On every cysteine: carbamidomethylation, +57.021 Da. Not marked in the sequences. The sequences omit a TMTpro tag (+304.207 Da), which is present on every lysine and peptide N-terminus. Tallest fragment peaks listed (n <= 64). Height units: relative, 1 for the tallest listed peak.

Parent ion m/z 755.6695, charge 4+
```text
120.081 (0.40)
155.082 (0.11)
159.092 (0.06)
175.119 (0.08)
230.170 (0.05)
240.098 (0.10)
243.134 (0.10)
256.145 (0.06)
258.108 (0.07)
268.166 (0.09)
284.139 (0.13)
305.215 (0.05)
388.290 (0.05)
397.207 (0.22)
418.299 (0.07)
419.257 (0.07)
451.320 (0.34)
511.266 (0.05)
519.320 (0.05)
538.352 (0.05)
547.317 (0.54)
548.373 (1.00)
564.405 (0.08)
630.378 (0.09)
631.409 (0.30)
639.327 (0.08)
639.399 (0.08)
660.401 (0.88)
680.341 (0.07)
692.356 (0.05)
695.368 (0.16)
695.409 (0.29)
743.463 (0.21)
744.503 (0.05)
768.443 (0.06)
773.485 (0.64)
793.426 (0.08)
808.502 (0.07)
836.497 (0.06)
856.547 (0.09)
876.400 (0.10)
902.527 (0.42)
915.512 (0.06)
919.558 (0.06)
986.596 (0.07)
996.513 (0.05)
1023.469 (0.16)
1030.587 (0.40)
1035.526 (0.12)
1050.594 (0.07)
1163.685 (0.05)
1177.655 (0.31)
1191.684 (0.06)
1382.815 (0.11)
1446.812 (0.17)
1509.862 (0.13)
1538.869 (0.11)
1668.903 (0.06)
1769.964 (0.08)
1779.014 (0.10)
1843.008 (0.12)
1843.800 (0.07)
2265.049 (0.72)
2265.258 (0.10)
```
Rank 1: NQLLEQFPGIEPWLNQIM(ox)PK
Probability correct: 99%
PTMs: oxidation on M18; Molecular formula: C127[13C]14H221N29[15N]4O37S; Calculated mass: 3018.6498 Da; Error: -0.3 ppm; Cleavages seen: 13 of 19; Source protein: Malignant T-cell-amplified sequence 1 (Mcts1, Q4G009); Observed mass: 3018.649 Da; Order not shown by the fragments: P8-E11, P12-W13, N15-I17
Assigned peaks: imm(F) 120.08, internal-PG 155.08, imm(W) 159.09, internal-EQ-H2O 240.10, internal-LE 243.13, internal-PW-CO 256.15, internal-EQ 258.11, internal-PGI 268.17, internal-PW 284.14, whole tag 305.22, internal-PGIE 397.21, b1 419.26, y1 451.32, internal-PWLN 511.27, a2 519.32, b2 547.32, y2 548.37, y3-CH4SO 631.41, internal-PWLNQ 639.33, b3 660.40, internal-PGIEPW 680.34, y3 695.41, b4 773.49, b5 902.53, y6-CH4SO 986.60, b6 1030.59, y6 1050.59, y7 1163.69, b7 1177.66, y9-CH4SO 1382.82, y9 1446.81, y13-CH4SO 1779.01, y13 1843.01

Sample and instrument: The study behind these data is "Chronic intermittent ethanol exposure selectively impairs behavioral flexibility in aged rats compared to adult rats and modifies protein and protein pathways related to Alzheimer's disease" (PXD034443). The biological material was derived from Rattus norvegicus. Conditions of this sample: material: hippocampus; time: young adult (8 weeks old at start); tmt mix: ethanol gavage and water gavage rats; fraction: 14. The proteins underwent trypsin digestion. Acquisition was done on Q Exactive HF.